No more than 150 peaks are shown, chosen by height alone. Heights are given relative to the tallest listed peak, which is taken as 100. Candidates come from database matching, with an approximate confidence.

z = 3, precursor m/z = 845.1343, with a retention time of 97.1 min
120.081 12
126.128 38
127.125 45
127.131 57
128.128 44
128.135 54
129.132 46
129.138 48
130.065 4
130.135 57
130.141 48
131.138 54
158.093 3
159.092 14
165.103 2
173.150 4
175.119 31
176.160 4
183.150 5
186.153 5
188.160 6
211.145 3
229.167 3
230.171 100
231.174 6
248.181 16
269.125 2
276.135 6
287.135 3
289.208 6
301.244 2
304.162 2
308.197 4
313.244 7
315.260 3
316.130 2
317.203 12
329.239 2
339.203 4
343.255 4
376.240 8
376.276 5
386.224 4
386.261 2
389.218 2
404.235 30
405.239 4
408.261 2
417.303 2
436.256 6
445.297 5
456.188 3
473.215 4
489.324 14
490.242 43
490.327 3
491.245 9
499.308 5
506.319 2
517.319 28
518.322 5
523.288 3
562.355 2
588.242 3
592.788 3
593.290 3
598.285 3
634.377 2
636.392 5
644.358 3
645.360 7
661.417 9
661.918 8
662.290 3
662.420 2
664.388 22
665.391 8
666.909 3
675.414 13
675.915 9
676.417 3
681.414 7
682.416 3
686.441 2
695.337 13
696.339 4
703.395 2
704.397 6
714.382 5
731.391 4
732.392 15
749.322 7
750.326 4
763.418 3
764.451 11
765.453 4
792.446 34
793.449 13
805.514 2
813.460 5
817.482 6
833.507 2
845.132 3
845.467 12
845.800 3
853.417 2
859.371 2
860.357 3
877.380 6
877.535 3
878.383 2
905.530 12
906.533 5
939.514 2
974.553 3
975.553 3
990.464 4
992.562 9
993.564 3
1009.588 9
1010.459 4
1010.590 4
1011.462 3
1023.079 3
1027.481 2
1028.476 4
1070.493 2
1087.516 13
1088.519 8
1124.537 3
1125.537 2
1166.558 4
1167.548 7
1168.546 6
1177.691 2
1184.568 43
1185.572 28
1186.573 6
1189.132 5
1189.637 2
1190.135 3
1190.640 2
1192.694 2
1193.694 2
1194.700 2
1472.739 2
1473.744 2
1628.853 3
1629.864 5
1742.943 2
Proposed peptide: (tmt)-SSIFQISK(tmt)PPLQSGDWER 99%
Modified residues: a TMT 6/10/11-plex tag on the N-terminus and a TMT 6/10/11-plex tag on K8
Monoisotopic mass: 2532.3742 Da
Mass error: +2.7 ppm
Cleavages seen: 16 of 17
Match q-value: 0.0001
Protein's organism: Mus musculus
Neutral mass: 2532.381 Da
Residues the ladder does not order: G14-D15
Fragment assignments: y1 175.119 | y2 304.162 | y3 490.242 | y5 662.290 | y6 749.322 | y7 877.380 | y8 990.464 | y9 1087.516 | y10 1184.568 | y10++ 592.788 | y12 1628.853 | b1 317.203 | b2 404.235 | b3 517.319 | b4 664.388 | b5 792.446 | b6 905.530 | b7 992.562 | b8++ 675.414 | y1-NH3 158.093 | y2-NH3 287.135 | y3-NH3 473.215 | y4-NH3 588.242 | y7-H2O 859.371 | y7-NH3 860.357 | y9-NH3 1070.493 | y10-H2O 1166.558 | y10-NH3 1167.548 | b2-H2O 386.224 | b3-H2O 499.308 | b7-H2O 974.553 | a1 289.208 | a2 376.240 | a3 489.324 | a4 636.392 | a5 764.451 | a6 877.535 | precursor+++ 845.132 | PL-CO internal 183.150 | PL internal 211.145 | FQ internal 276.135 | PPL internal 308.197 | WE internal 316.130 | PLQ internal 339.203 | IFQ internal 389.218 | SK(tmt)-CO internal 417.303 | PPLQ internal 436.256 | SK(tmt) internal 445.297 | PPLQS internal 523.288 | PLQSGD internal 598.285 | QISK(tmt) internal 686.441 | immonium F 120.081 | immonium W 159.092 | tag ion 230.171 | reporter 126.128 | reporter 127.125 | reporter 127.131 | reporter 128.128 | reporter 128.135 | reporter 129.132 | reporter 129.138 | reporter 130.135 | reporter 130.141 | reporter 131.138 | tag ion iso1 231.174 | b2 iso1 405.239 | a3 iso1 490.327 | y3 iso1 491.245 | b3 iso1 518.322 | y10++ iso1 593.290 | b4 iso1 665.391 | b8++ iso1 675.915 | b8++ iso2 676.417 | y6 iso1 750.326 | a5 iso1 765.453 | b5 iso1 793.449 | y7 iso1 878.383 | b6 iso1 906.533 | b7-H2O iso1 975.553 | b7 iso1 993.564 | y9 iso1 1088.519 | y10-NH3 iso1 1168.546 | y10 iso1 1185.572 | y10 iso2 1186.573 | y12 iso1 1629.864

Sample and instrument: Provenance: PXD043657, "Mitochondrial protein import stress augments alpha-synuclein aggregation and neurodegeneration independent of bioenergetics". Origin (species): Mus musculus. The sample: material: spinal cord, Triton X-100 insoluble fraction; extract: 0.5% Triton X-100 insoluble fraction. Protein digestion was performed with trypsin. The spectra were recorded on Orbitrap Fusion Lumos.